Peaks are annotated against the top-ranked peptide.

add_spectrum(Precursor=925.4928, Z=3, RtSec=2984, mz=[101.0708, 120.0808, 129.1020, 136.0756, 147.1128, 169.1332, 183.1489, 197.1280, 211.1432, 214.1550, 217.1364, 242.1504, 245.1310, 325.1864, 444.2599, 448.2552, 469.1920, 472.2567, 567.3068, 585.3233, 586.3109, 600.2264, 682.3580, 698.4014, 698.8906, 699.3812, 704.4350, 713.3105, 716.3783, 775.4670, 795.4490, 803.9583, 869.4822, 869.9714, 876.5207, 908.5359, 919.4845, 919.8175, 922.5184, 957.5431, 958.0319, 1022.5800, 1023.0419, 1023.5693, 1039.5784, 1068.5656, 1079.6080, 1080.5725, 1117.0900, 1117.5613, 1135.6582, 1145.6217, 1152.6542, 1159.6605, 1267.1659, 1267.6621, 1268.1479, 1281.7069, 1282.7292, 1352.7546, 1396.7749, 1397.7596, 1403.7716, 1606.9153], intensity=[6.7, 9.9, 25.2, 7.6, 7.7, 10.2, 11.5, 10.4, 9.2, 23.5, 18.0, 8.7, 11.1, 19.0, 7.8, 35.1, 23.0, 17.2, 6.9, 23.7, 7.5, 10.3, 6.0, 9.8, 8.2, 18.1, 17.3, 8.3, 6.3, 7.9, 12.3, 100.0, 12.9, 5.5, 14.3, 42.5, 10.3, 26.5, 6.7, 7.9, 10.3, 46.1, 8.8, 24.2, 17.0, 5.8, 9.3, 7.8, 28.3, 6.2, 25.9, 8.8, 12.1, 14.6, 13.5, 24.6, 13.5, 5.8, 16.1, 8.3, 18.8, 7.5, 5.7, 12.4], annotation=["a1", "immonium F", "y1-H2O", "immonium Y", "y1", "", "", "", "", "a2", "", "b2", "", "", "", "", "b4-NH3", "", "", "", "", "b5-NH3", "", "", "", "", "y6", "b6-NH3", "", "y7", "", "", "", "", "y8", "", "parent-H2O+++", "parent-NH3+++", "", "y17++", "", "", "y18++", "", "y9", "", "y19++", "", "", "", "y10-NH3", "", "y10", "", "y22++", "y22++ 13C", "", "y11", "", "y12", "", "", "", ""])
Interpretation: QIEDMLMAAYKKAELYTAPTFLVK
Probability: 99%
Competing matches: none
Modified residues: none; Theoretical neutral mass: 2773.4434 Da; Mass error: +4.7 ppm; Intensity explained: 35%; Cleavages seen: 12 of 23; Organism: Akkermansia muciniphila; Stretches of unproven order: Q1-I2, E3-M5, A8-K12, P19-V23
Probable co-eluting peptide: IMPLNFINPILHPFGK, charge 2, m/z 926.02; its peaks: b2 245.1310, y4 448.2552, y6 698.4014, b6 716.3783, y8 908.5359, y9 1022.5800, y11 1282.7292, y12 1396.7749, y14 1606.9153

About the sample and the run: Material from Akkermansia muciniphila ATCC BAA-835 was analysed. Sample details: strain: MucT (ATCC BAA-835); material: cells; medium: basal medium; treatment: vehicle control; time: 21 h. Digestion protease: trypsin. Fragmentation: HCD; instrument: Orbitrap Exploris 480.